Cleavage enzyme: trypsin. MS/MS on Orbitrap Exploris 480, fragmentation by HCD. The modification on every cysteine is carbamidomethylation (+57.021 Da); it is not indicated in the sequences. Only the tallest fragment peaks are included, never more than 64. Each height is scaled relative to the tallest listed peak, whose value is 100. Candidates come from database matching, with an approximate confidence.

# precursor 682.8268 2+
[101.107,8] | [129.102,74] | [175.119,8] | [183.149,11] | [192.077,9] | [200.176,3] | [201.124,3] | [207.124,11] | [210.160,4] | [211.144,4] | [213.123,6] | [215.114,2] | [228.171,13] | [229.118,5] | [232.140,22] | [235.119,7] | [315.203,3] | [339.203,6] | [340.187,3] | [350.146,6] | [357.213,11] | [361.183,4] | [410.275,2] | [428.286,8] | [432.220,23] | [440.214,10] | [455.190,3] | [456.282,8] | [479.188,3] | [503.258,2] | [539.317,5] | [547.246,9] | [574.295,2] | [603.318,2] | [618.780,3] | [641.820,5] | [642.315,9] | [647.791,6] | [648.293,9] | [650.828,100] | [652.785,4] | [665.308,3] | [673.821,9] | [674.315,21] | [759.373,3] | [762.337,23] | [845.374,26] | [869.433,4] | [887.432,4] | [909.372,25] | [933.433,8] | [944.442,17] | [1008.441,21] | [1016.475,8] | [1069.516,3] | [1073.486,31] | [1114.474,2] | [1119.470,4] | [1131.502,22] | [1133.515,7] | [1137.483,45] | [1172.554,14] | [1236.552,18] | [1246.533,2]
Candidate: KVEVM[Oxidation]NTDAEGR
Reliability: confident
Competing matches: none
Modified residues: oxidation on M5
Chemical formula: C54H93N17O22S
Monoisotopic mass: 1363.6402 Da
Precursor error: -0.8 ppm
Cleavages seen: 11 of 11
Residues the ladder does not order: none
Peak assignments:
[101.107,8] <a1> | [129.102,74] <?> | [175.119,8] <y1> | [183.149,11] <?> | [192.077,9] <?> | [200.176,3] <a2> | [201.124,3] <int VE-CO> | [207.124,11] <?> | [210.160,4] <b2-H2O> | [211.144,4] <b2-NH3> | [213.123,6] <?> | [215.114,2] <y2-NH3> | [228.171,13] <b2> | [229.118,5] <int VE> | [232.140,22] <y2> | [235.119,7] <?> | [315.203,3] <?> | [339.203,6] <b3-H2O> | [340.187,3] <b3-NH3> | [350.146,6] <?> | [357.213,11] <b3> | [361.183,4] <y3> | [410.275,2] <?> | [428.286,8] <a4> | [432.220,23] <y4> | [440.214,10] <?> | [455.190,3] <y8(2+)> | [456.282,8] <b4> | [479.188,3] <?> | [503.258,2] <?> | [539.317,5] <b5-CH4SO> | [547.246,9] <y5> | [574.295,2] <?> | [603.318,2] <b5> | [618.780,3] <y11(2+)> | [641.820,5] <?> | [642.315,9] <?> | [647.791,6] <?> | [648.293,9] <y6> | [650.828,100] <p-CH4SO(2+)> | [652.785,4] <?> | [665.308,3] <?> | [673.821,9] <p-H2O(2+)> | [674.315,21] <p-NH3(2+)> | [759.373,3] <?> | [762.337,23] <y7> | [845.374,26] <y8-CH4SO> | [869.433,4] <b8-CH4SO> | [887.432,4] <?> | [909.372,25] <y8> | [933.433,8] <b8> | [944.442,17] <y9-CH4SO> | [1008.441,21] <y9> | [1016.475,8] <?> | [1069.516,3] <b10-CH4SO> | [1073.486,31] <y10-CH4SO> | [1114.474,2] <?> | [1119.470,4] <y10-H2O> | [1131.502,22] <?> | [1133.515,7] <b10> | [1137.483,45] <y10> | [1172.554,14] <y11-CH4SO> | [1236.552,18] <y11> | [1246.533,2] <?>